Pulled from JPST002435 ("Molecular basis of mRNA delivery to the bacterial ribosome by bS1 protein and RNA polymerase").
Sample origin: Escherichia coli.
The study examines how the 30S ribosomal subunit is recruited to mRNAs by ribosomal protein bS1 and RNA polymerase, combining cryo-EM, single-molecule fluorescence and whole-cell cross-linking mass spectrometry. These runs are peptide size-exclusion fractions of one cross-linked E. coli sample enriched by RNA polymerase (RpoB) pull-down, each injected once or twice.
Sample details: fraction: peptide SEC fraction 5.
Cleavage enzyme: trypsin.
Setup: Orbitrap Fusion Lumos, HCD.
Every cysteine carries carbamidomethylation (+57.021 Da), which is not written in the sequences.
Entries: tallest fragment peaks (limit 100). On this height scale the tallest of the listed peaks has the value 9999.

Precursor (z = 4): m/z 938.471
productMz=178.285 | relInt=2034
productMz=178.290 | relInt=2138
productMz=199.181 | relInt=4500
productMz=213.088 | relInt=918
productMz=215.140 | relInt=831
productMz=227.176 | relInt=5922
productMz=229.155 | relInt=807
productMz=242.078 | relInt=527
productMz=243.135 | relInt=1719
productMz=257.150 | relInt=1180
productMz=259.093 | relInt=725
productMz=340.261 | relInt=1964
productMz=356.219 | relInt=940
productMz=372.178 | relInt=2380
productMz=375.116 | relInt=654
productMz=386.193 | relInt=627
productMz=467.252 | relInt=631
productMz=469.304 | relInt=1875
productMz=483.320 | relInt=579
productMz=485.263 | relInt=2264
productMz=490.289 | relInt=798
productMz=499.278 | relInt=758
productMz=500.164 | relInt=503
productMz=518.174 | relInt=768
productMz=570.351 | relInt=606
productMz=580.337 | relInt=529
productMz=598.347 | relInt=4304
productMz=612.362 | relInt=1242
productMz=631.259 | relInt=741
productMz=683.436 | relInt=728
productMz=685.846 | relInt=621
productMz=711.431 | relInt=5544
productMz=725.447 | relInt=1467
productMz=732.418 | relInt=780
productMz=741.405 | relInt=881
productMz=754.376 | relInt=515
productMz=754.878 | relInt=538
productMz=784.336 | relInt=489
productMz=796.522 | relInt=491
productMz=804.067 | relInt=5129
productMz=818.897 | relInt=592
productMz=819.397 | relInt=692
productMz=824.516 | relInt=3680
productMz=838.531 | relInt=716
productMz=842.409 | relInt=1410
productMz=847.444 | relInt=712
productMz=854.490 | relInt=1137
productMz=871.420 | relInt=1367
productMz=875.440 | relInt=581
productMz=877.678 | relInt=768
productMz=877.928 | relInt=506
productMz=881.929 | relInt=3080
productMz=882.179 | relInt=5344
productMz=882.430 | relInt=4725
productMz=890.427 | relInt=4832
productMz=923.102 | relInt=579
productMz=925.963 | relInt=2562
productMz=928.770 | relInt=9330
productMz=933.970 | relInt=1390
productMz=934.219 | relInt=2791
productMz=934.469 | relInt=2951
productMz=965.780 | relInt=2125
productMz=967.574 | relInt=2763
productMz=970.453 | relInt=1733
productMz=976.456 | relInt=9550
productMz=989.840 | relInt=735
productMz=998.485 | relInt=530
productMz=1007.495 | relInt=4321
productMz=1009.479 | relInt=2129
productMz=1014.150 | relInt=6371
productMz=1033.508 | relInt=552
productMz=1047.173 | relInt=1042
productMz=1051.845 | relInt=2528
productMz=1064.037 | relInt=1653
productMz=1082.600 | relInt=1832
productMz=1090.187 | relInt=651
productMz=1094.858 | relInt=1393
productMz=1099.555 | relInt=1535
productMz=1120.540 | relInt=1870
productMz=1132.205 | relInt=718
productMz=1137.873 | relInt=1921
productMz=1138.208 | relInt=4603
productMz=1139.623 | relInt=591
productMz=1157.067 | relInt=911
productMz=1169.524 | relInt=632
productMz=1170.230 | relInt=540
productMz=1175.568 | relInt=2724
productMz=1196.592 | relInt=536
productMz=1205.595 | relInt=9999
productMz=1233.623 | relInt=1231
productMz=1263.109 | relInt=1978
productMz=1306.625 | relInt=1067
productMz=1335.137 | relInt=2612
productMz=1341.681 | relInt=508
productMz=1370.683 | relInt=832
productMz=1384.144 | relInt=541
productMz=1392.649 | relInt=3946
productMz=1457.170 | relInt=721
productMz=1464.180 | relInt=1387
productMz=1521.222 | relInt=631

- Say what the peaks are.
  490.29,y4
732.42,y6 +LE
847.44,y7 +D
1033.51,y9 +AD
1120.54,y10 +S
1233.62,y11 +L
1370.68,y12 +H
685.85,y12^2
754.38,y13^2 +H
818.90,y14^2 +E
875.44,y15^2 +I
925.96,y16^2 +T
1007.50,y17^2 +Y
1064.04,y18^2 +L
1099.56,y19^2 +A
1157.07,y20^2 +D
1205.60,y21^2 +P
804.07,y21^3
1263.11,y22^2 +D
842.41,y22^3
1306.63,y23^2 +S
871.42,y23^3
1335.14,y24^2 +G
890.43,y24^3
1392.65,y25^2 +D
928.77,y25^3
1464.18,y26^2 +E[Methyl]
976.46,y26^3
1014.15,y27^3 +L
1051.85,y28^3 +L
1094.86,y29^3 +E
1137.87,y30^3 +E
1175.57,y31^3 +I
881.93,y31^4
227.18,b2 +LI
340.26,b3 +I
469.30,b4 +E
598.35,b5 +E
711.43,b6 +L
824.52,b7 +L
967.57,b8 +E[Methyl]
1082.60,b9 +D
1139.62,b10 +G
1341.68,b12 +SD
998.49,y17-H2O^2
1196.59,y21-H2O^2
1384.14,y25-NH3^2
580.34,b5-H2O
199.18,a2
570.35,a5
683.44,a6
796.52,a7
933.97,p-H2O^4
934.22,p-NH3^4
213.09,int(DP)
215.14,int(TI)
229.16,int(LE[Methyl]-CO)
243.14,int(IE)
257.15,int(LE[Methyl])
259.09,int(EE)
356.22,int(IIE)
372.18,int(IEE)
375.12,int(DGSD)
485.26,int(IIEE)
499.28,int(ELLE[Methyl])
754.88,y13^2+i
819.40,y14^2+i
882.18,y31^4+i
882.43,y31^4+2i
934.47,p-NH3^4+i
1138.21,y30^3+i

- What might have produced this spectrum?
  LIIEELLE[Methyl]DGSDPDALYTIEHHLSADDLETLEK
Confidence in the match: 85%